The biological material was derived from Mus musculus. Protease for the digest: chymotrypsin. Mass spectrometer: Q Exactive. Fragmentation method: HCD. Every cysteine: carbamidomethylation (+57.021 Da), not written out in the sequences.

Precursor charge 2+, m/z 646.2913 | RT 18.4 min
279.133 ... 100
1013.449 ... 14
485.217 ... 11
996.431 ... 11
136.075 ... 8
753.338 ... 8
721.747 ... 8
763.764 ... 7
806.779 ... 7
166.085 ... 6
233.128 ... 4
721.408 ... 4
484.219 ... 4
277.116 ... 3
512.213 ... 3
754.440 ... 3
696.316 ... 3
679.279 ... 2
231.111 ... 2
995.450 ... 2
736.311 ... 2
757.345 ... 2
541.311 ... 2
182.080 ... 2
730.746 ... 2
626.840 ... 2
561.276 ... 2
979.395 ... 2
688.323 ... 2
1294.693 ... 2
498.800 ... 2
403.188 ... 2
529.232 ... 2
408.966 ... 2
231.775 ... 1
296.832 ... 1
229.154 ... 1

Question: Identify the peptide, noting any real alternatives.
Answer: (-17.03)-QMKNPNGPYPY (very strong, 99%)

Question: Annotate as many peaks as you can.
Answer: 136.075 immonium Y, 182.080 y1, 279.133 y2, 485.217 b4, 679.279 b6-NH3, 696.316 b6, 736.311 b7-NH3, 753.338 b7, 995.450 b9-H2O, 996.431 b9-NH3, 1013.449 b9

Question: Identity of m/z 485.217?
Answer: The peak at m/z 485.217 belongs to b4, i.e. the first 4 residues (QMKN), charge 1+.